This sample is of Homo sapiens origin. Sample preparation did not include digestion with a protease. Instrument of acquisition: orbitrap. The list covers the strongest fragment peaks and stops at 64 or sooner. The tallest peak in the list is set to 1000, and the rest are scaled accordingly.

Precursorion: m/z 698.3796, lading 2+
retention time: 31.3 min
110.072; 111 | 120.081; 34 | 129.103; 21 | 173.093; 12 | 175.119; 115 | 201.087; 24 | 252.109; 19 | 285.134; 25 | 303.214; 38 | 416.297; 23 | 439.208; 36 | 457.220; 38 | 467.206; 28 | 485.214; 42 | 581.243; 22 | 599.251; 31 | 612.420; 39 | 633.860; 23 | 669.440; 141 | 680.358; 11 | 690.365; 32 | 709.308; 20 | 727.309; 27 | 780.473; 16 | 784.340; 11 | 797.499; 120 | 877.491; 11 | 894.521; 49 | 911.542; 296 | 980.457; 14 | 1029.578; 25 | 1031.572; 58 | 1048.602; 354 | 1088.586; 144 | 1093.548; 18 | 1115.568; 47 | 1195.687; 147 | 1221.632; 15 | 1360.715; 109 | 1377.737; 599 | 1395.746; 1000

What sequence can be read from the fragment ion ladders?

The 2+ precursor ion, m/z 698.3796, has neutral mass 1394.745 Da.

Series: y; read from: C-terminus; start: water plus a proton (19.018):
y1 175.119: +156.101 = R
y2 303.214: +128.095 = K
y3 416.297: +113.083 = L/I
y5 612.420: +196.123 = a gap that may be P + V (this step gives no order)
y6 669.440: +57.020 = G
y7 797.499: +128.059 = Q
y8 911.542: +114.043 = N
y9 1048.602: +137.060 = H
The whole peptide (MH+) lies 347.15 above the last y ion, matching a gap (residues unknown)

b series from the N-terminal end, starting value H+ (1.007):
b2 201.087: +200.080 = a gap that may be A + E, or C + P (this step gives no order)
b4 485.214: +284.127 = a gap that may be F + H (this step gives no order)
b5 599.251: +114.037 = N
b6 727.309: +128.058 = Q
b7 784.340: +57.031 = G
b9 980.457: +196.117 = a gap that may be P + V (this step gives no order)
b10 1093.548: +113.091 = L/I
b11 1221.632: +128.084 = K
MH+ minus water minus the last b ion: 156.11 = R

From b 201.087, y 1048.602 and the neutral mass: 147.07 = F

Partial sequence: <gap 200.080>FHNQG<gap 196.117>LKR. Read L as L or I.

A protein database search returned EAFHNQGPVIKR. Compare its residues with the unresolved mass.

- EA: calculated 200.080, observed 200.080
- PV: calculated 196.121, observed 196.117
Calculated mass 1394.742 Da; observed 1394.745 Da.

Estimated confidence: almost certain
Identified fragments: imm. H (110.072) | imm. F (120.081) | a2 (173.093) | y1 (175.119) | b2 (201.087) | internal-HN (252.109) | internal-FH (285.134) | y2 (303.214) | y3 (416.297) | a4 (457.220) | b4-H2O (467.206) | b4 (485.214) | b5-H2O (581.243) | b5 (599.251) | y5 (612.420) | y11(2+) (633.860) | y6 (669.440) | b6-H2O (709.308) | b6 (727.309) | y7-NH3 (780.473) | b7 (784.340) | y7 (797.499) | y8-NH3 (894.521) | y8 (911.542) | b9 (980.457) | y9-NH3 (1031.572) | y9 (1048.602) | b10 (1093.548) | b11 (1221.632) | p (1395.746)